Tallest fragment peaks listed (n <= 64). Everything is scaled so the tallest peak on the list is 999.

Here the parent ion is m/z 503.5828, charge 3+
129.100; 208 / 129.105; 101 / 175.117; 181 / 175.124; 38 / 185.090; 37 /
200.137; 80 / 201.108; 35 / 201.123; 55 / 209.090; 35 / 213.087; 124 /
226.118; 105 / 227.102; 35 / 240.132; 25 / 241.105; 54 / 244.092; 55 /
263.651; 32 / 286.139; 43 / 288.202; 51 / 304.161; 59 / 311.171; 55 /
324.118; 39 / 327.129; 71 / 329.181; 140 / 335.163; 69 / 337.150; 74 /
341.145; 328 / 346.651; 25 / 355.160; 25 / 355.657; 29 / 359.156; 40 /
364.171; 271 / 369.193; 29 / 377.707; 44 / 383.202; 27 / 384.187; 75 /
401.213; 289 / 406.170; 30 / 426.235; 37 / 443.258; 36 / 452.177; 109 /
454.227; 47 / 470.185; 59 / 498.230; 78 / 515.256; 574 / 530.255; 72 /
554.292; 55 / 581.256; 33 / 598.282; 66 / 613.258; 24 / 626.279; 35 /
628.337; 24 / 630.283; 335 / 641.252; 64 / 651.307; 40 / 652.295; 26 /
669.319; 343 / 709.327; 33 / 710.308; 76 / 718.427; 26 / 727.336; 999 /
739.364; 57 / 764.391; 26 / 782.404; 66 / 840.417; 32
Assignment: AKEPQDLPDNPER
Confidence: near certain
Mods: none; Chemical formula: C63H101N19O24; Precursor error: -0.1 ppm; Matched intensity: 79%; Protein's organism: Homo sapiens
Peak annotations:
  727.336 y_6
  515.256 y_4
  669.319 b_6
  630.283 y_5
  341.145 PQD internal
  401.213 y_3
  364.171 y_6²⁺
  175.117 y_1
  329.181 b_3
  213.087 PD internal
  226.118 PQ internal
  200.137 b_2
  498.230 y_4-NH3
  710.308 y_6-NH3
  384.187 y_3-NH3
  337.150 EPQ-H2O internal
  327.129 PDN internal
  335.163 b_6²⁺
  782.404 b_7
  304.161 y_2
  470.185 EPQD internal
  554.292 b_5
  244.092 QD internal
  311.171 b_3-H2O
  454.227 PQDL internal
  651.307 b_6-H2O
  185.090 PD-CO internal
  426.235 b_4
  209.090 EP-H2O internal
  201.108 y_3²⁺
  227.102 EP internal
  709.327 y_6-H2O
  840.417 y_7
  355.657 y_6-NH3²⁺
  383.202 y_3-H2O
  652.295 b_6-NH3
  764.391 b_7-H2O
  355.160 EPQ internal
  613.258 y_5-NH3

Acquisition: The material is from Homo sapiens. Experimental condition: clinical group: histologically normal; time: adult; material: CD8+ T cells; extract: basic reversed-phase peptide fractionation; method: basic reversed-phase fractionation, LTQ Orbitrap Elite; fraction: 11. The peptides result from digestion with trypsin. Fragmentation mode: HCD.